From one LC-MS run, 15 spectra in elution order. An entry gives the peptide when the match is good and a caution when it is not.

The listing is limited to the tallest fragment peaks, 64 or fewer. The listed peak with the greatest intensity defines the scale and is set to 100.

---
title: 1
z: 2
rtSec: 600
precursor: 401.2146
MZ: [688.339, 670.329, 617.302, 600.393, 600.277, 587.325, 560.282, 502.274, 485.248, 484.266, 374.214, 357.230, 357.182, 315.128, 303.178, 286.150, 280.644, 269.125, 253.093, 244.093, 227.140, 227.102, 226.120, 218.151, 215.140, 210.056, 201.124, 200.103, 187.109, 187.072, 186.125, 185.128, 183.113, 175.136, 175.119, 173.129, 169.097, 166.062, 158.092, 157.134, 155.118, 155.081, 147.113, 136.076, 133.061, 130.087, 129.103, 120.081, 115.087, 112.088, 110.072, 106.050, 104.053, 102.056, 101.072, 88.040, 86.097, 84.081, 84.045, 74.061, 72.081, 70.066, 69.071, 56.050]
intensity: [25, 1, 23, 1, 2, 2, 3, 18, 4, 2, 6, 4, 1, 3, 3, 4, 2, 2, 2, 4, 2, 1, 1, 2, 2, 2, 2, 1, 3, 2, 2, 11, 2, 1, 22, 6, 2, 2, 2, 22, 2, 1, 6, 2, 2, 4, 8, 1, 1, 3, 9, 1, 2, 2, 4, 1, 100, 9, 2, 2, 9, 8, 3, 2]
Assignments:
84.045	immonium Q-NH3
86.097	immonium L/I
88.040	immonium D
101.072	immonium Q
112.088	immonium R-NH3
157.134	a2
158.092	y1-NH3
175.119	y1
185.128	b2
187.072	internal AD
200.103	internal QA
244.093	internal DQ
286.150	y2-NH3
303.178	y2
315.128	internal ADQ
374.214	y3
484.266	y4-H2O
485.248	y4-NH3
502.274	y4
600.277	y5-NH3
617.302	y5
670.329	y6-H2O
688.339	y6
Match: IADQAQR
Certainty: 0.98
Alternatives: none in contention

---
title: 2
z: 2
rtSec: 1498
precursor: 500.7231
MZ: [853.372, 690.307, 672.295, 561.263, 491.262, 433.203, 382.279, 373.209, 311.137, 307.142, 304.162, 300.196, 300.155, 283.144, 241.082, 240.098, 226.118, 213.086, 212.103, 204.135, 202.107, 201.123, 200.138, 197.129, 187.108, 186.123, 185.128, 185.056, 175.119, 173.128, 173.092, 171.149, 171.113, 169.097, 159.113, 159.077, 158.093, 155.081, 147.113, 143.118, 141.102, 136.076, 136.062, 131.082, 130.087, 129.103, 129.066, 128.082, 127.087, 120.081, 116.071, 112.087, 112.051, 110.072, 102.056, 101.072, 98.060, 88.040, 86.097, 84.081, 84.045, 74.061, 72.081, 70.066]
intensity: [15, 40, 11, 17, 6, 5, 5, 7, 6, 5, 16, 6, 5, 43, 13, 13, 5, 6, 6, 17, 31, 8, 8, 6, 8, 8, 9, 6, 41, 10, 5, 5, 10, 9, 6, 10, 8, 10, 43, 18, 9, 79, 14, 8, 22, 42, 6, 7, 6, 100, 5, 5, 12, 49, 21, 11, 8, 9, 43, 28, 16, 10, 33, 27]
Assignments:
84.045	immonium E-H2O
101.072	immonium Q
102.056	immonium E
112.087	immonium R-NH3
120.081	immonium F
136.076	immonium Y
158.093	y1-NH3
175.119	y1
283.144	a2
304.162	y2
311.137	b2
433.203	y3
561.263	y4
672.295	y5-H2O
690.307	y5
853.372	y6
Match: FYEQEER
Certainty: 0.98
Alternatives: none in contention

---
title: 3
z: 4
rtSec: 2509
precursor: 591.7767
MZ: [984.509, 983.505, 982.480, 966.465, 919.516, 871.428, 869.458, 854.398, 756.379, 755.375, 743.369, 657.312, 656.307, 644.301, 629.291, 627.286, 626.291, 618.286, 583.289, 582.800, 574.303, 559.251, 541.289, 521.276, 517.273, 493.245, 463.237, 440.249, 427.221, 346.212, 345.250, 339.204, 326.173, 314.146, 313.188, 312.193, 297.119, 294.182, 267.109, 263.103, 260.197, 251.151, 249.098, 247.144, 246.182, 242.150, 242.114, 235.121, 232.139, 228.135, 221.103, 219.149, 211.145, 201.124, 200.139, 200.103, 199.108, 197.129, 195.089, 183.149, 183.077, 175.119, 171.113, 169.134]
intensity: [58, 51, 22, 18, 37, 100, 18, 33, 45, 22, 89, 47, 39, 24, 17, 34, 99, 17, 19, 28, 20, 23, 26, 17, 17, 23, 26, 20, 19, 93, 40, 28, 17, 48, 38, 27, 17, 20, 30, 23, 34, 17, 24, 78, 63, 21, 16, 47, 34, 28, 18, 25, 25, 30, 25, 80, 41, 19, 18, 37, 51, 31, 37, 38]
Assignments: nothing assigned
Match: not identified

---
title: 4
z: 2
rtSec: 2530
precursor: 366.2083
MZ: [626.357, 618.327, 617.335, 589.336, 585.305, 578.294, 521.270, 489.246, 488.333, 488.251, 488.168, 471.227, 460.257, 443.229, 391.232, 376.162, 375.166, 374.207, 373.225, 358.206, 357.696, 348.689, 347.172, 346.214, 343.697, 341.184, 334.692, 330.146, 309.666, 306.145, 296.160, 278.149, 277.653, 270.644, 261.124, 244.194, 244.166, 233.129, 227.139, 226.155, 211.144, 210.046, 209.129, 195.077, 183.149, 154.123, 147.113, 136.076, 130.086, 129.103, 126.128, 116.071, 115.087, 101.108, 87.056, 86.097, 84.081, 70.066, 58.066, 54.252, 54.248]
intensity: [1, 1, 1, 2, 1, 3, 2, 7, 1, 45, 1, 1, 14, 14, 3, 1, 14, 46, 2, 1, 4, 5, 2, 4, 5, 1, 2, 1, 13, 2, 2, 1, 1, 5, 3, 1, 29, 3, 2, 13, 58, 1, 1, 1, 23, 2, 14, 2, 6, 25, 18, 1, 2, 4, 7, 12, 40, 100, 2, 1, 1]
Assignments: nothing assigned
Match: unassigned

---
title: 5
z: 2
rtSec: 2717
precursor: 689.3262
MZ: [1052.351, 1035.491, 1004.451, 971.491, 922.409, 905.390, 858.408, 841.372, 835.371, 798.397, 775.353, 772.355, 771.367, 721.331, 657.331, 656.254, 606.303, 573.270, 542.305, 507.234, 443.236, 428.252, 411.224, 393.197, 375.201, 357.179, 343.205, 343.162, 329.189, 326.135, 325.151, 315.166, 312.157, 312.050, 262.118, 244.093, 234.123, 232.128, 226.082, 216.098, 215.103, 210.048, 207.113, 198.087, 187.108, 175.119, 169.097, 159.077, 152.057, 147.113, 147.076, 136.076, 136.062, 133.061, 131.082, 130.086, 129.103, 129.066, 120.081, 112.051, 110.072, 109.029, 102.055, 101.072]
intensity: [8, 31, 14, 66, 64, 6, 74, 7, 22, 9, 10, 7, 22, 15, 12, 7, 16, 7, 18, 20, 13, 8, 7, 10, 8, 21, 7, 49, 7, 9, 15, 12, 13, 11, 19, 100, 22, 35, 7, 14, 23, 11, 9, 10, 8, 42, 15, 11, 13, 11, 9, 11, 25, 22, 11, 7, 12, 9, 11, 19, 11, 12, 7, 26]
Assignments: nothing assigned
Match: no peptide assigned

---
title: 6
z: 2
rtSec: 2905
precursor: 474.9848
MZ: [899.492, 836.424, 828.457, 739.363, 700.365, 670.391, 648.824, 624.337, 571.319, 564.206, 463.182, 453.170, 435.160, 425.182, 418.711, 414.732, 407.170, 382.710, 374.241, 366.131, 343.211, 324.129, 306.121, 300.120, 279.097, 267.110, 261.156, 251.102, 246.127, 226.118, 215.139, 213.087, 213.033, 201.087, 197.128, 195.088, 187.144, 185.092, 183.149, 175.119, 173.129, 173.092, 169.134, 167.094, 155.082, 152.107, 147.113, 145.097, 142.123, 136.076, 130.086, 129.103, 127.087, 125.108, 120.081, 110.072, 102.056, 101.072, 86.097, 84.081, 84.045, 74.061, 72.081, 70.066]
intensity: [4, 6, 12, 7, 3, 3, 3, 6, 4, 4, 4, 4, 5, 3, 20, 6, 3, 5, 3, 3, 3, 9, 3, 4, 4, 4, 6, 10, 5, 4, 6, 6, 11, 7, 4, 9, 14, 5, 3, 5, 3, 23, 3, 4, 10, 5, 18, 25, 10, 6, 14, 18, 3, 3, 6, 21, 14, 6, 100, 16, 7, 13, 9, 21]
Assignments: nothing assigned
Match: no peptide assigned

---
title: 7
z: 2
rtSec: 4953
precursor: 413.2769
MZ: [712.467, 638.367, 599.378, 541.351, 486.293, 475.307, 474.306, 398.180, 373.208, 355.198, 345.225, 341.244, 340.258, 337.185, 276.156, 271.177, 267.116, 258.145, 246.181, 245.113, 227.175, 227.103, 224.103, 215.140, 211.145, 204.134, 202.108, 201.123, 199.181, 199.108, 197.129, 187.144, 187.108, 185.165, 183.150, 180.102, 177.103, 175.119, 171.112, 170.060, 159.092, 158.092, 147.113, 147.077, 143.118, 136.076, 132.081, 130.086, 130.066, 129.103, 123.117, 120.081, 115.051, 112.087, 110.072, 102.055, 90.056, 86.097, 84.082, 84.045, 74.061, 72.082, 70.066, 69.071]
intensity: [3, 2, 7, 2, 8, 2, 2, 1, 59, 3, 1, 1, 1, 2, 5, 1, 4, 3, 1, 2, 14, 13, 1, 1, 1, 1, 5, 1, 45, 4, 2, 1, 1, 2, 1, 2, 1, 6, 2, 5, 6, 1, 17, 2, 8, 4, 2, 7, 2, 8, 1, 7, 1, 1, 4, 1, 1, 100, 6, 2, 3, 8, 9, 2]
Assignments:
70.066	immonium P
84.045	immonium E-H2O
84.082	immonium K-NH3
86.097	immonium L/I
102.055	immonium E
129.103	y1-H2O
130.086	y1-NH3
147.113	y1
183.150	internal LP-CO
199.108	internal PE-CO
199.181	a2
211.145	internal LP
227.103	internal PE
227.175	b2
258.145	y2-H2O
276.156	y2
340.258	b3
355.198	y3-H2O
373.208	y3
486.293	y4
599.378	y5
712.467	y6
Match: IIILPEK
Certainty: 0.90
Alternatives: none in contention

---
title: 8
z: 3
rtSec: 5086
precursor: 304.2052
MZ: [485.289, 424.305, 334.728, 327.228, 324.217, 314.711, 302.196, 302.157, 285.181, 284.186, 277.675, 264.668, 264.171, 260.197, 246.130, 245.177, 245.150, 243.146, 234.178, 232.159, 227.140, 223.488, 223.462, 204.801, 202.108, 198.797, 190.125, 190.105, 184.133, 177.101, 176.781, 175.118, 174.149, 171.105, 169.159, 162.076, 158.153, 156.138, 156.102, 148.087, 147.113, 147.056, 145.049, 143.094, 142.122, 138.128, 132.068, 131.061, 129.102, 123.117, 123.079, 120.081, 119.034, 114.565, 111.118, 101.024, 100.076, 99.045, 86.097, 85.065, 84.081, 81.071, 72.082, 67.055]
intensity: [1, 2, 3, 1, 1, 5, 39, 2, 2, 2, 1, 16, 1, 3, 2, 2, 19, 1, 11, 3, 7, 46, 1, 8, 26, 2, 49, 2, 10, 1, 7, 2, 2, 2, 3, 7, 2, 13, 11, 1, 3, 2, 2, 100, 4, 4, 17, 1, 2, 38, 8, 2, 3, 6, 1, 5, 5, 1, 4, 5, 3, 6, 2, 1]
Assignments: nothing assigned
Match: unassigned

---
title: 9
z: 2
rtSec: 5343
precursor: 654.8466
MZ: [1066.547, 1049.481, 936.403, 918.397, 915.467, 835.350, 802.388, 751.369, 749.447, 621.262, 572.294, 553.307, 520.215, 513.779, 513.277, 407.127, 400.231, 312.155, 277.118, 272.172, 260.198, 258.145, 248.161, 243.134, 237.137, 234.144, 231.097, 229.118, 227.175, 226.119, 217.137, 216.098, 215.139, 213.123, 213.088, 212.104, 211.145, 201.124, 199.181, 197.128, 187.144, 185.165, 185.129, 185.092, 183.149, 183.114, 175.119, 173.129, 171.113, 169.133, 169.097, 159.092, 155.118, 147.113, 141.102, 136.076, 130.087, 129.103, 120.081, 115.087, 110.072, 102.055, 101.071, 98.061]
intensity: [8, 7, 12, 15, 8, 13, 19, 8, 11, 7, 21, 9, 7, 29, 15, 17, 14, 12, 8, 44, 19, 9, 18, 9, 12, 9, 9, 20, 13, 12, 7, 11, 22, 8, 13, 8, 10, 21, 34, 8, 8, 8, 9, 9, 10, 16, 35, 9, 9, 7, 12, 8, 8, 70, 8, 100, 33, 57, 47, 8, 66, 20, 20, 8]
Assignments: nothing assigned
Match: unidentified

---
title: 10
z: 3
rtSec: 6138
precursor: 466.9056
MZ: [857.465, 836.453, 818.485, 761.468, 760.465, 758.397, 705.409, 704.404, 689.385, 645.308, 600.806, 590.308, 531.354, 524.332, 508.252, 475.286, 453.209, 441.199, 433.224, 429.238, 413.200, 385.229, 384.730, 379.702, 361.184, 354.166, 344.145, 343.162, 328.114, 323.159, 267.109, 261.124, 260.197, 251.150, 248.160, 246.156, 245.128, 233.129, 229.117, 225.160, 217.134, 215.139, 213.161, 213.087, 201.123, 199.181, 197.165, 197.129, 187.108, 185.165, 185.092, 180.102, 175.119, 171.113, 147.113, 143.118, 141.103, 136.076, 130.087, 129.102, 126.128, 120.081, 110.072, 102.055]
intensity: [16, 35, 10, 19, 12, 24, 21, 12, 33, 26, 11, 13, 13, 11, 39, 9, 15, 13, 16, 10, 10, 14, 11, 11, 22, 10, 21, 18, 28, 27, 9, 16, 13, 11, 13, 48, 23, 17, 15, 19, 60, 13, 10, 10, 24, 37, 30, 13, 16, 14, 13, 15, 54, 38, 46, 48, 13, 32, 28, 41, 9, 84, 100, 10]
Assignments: nothing assigned
Match: unknown

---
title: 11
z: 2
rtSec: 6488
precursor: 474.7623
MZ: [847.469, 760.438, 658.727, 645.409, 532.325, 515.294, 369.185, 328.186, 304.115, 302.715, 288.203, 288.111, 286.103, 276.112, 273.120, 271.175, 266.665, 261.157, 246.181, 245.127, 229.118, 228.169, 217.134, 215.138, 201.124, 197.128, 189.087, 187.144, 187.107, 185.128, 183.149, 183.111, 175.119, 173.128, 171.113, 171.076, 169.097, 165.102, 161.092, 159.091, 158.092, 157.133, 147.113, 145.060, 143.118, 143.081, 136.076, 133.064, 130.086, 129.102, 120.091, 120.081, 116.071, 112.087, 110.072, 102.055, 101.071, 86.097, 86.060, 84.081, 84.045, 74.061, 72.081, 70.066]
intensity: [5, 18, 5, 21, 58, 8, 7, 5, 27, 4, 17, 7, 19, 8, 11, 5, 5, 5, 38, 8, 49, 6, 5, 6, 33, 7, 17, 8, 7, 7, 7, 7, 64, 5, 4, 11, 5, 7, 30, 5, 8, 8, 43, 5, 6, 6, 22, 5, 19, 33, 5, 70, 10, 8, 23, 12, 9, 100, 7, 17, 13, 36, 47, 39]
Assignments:
74.061	a1
86.097	immonium L/I
112.087	immonium R-NH3
158.092	y1-NH3
161.092	a2
171.076	b2-H2O
175.119	y1
189.087	b2
271.175	y2-NH3
286.103	b3-H2O
288.203	y2
304.115	b3
645.409	y5
760.438	y6
847.469	y7
Match: TSDMIILR
Certainty: 0.75
Alternatives: none in contention

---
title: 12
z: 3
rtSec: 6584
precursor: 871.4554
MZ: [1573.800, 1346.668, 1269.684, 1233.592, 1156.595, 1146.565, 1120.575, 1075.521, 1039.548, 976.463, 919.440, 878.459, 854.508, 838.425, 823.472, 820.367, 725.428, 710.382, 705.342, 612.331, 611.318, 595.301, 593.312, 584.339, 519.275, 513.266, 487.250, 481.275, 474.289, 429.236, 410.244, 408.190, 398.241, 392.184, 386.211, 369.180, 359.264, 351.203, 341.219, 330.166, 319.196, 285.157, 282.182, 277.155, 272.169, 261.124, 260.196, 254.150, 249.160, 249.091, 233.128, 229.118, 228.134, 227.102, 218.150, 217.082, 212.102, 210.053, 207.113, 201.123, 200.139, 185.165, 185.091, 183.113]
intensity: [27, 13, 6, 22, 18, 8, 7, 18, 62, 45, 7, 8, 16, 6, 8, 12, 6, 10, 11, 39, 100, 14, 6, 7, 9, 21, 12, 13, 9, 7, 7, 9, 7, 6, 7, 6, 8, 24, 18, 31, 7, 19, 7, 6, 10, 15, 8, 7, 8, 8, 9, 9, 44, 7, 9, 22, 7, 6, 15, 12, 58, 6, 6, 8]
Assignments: nothing assigned
Match: unassigned

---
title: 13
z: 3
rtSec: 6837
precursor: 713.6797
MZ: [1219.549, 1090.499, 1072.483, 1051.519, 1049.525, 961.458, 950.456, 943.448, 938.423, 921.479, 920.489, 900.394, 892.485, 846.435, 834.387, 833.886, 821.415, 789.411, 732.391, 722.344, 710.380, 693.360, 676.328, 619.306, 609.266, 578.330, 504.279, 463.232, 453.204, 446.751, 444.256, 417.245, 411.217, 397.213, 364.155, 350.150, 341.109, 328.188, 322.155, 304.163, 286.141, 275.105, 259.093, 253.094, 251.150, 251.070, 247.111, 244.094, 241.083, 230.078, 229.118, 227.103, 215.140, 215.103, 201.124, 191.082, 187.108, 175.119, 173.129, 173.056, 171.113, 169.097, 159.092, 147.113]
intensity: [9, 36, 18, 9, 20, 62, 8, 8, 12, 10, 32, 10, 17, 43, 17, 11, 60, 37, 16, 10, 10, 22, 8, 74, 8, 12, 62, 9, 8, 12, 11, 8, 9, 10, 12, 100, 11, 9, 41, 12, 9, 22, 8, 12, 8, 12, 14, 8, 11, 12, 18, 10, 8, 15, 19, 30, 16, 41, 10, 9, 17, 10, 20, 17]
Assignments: nothing assigned
Match: unknown

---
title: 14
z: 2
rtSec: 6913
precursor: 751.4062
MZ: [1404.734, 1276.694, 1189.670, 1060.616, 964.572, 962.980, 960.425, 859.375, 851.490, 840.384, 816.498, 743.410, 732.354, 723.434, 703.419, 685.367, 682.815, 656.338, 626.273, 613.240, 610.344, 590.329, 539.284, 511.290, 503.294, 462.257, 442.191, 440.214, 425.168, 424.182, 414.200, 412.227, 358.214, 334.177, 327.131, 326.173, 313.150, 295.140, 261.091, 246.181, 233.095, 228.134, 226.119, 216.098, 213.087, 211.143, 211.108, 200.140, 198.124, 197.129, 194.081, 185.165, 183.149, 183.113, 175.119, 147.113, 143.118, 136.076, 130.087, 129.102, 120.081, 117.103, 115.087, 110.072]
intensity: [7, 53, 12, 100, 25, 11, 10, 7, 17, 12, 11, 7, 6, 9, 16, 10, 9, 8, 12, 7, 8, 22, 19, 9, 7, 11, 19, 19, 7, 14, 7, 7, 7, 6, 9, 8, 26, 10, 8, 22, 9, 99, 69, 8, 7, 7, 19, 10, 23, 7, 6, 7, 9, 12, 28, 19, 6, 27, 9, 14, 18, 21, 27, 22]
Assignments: nothing assigned
Match: no confident match

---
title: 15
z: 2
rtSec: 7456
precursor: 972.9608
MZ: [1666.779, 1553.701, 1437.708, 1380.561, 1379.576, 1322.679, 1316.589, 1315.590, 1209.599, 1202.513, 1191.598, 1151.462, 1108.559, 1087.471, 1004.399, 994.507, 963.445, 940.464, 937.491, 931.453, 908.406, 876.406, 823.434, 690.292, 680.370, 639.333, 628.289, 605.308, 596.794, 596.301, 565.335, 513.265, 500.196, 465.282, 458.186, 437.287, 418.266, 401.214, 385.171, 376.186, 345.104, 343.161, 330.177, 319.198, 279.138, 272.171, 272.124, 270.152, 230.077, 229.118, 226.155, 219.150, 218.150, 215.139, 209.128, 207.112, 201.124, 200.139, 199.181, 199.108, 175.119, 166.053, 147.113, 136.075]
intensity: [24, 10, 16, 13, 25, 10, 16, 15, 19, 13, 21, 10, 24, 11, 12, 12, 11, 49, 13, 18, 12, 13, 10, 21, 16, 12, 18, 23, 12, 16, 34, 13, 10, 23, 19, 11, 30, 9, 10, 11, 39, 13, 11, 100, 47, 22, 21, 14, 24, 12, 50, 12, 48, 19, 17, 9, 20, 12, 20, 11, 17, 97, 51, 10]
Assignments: nothing assigned
Match: unassigned

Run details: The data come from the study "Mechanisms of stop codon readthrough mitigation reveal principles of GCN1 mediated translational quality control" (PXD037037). Organisms in this study: Caenorhabditis elegans and Homo sapiens. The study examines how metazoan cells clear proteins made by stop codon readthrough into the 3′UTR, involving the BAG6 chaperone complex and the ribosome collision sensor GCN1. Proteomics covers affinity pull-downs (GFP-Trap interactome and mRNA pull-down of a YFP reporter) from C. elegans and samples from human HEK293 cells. Enzyme used for proteolysis: trypsin. Instrument: Q Exactive HF, HCD.